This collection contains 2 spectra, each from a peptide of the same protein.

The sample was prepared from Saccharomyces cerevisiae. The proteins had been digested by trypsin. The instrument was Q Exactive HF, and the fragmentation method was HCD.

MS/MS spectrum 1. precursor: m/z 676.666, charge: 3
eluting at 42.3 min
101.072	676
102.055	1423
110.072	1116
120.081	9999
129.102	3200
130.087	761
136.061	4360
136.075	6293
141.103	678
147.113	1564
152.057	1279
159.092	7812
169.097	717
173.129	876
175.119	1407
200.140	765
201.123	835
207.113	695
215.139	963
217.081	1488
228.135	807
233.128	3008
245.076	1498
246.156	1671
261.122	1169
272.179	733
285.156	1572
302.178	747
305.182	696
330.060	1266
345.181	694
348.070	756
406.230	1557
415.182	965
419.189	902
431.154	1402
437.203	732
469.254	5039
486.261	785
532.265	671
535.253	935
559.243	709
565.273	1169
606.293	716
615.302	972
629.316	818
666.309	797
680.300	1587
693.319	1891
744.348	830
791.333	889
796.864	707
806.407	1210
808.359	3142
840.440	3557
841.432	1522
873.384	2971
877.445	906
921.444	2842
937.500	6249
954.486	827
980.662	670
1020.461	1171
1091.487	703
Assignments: 147.113 -> y1 +K | 305.182 -> y3 +SA | 406.230 -> y4 +T | 840.440 -> y8 | 937.500 -> y9 +P | 469.254 -> y9(2+) | 245.076 -> b2 +DE | 486.261 -> b4 +KL | 615.302 -> b5 +E | 744.348 -> b6 +E | 873.384 -> b7 +E | 437.203 -> b7(2+) | 1020.461 -> b8 +F | 1091.487 -> b9 +A | 129.102 -> y1-H2O | 130.087 -> y1-NH3 | 200.140 -> y2-H2O | 201.123 -> y2-NH3 | 217.081 -> a2 | 345.181 -> a3 | 141.103 -> int(AP-CO) | 169.097 -> int(AP) | 215.139 -> int(TI) | 233.128 -> int(PY-CO) | 261.122 -> int(PY) | 419.189 -> int(PYGT) | 102.055 -> immonium E | 120.081 -> immonium F | 136.075 -> immonium Y
Assignment: DEKLEEEFAPYGTITSAK [near certain]

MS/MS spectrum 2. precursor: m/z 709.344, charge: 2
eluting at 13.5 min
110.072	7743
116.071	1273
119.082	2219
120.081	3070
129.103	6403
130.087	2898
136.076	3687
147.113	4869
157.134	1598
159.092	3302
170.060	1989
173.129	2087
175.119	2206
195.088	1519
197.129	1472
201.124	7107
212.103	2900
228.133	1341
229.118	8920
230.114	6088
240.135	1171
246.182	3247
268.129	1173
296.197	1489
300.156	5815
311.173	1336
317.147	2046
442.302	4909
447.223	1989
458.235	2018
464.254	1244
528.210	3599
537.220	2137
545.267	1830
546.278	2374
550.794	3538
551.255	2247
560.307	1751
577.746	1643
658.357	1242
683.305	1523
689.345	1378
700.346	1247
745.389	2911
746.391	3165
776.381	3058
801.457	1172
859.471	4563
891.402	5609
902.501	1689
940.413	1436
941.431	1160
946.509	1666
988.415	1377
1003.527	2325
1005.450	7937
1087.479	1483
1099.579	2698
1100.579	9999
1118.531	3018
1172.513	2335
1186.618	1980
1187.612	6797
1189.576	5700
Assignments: 147.113 -> y1 +K | 447.223 -> y4 +NGE | 560.307 -> y5 +L | 689.345 -> y6 +E | 776.381 -> y7 +S | 891.402 -> y8 +D | 1005.450 -> y9 +N | 1118.531 -> y10 +L | 1189.576 -> y11 +A | 229.118 -> b2 +VE | 300.156 -> b3 +A | 129.103 -> y1-H2O | 130.087 -> y1-NH3 | 988.415 -> y9-NH3 | 551.255 -> y10-NH3(2+) | 201.124 -> a2 | 700.346 -> parent-H2O(2+)
Assignment: VEALNDSELNGEK [near certain]

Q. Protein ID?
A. Polyadenylate-binding protein, cytoplasmic and nuclear (PAB1, P04147).

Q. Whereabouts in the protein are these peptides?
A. VEALNDSELNGEK (276-288), DEKLEEEFAPYGTITSAK (335-352).

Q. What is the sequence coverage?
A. Together they cover 31 out of 577 residues (5%).